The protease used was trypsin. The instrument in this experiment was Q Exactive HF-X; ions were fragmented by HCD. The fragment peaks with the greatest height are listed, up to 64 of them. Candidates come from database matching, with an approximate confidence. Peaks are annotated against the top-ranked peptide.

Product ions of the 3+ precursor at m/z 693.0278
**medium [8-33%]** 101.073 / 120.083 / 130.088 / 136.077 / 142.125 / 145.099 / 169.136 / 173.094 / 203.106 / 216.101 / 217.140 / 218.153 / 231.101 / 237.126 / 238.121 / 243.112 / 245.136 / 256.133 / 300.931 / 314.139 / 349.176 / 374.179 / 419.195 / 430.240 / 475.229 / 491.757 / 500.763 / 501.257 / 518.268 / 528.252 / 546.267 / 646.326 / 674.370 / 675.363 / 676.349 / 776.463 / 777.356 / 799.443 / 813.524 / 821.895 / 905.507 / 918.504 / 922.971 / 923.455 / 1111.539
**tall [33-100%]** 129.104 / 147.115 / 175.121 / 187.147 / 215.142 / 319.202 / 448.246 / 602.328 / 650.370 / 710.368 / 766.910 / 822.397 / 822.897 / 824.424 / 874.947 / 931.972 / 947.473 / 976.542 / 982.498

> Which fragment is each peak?
147.115 y1+ +K | 349.176 y3+ +SD | 602.328 y11++ | 710.368 y13++ +TD | 766.910 y14++ +I | 824.424 y15++ +D | 874.947 y16++ +T | 931.972 y17++ +N | 982.498 y18++ +T | 215.142 b2+ +LT | 430.240 b4+ +NT | 129.104 y1-H2O+ | 130.088 y1-NH3+ | 922.971 y17-H2O++ | 923.455 y17-NH3++ | 187.147 a2+ | 101.073 imm Q

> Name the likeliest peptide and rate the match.
#1 LTNTDITDLRSEGQALSDK [99%]
Likely interfering peptide: ATTYGIMQVEDR, charge 2, m/z 692.34; its peaks: 173.094 b2+ | 175.121 y1+ | 419.195 y3+ | 518.268 y4+ | 646.326 y5+ | 947.473 y8+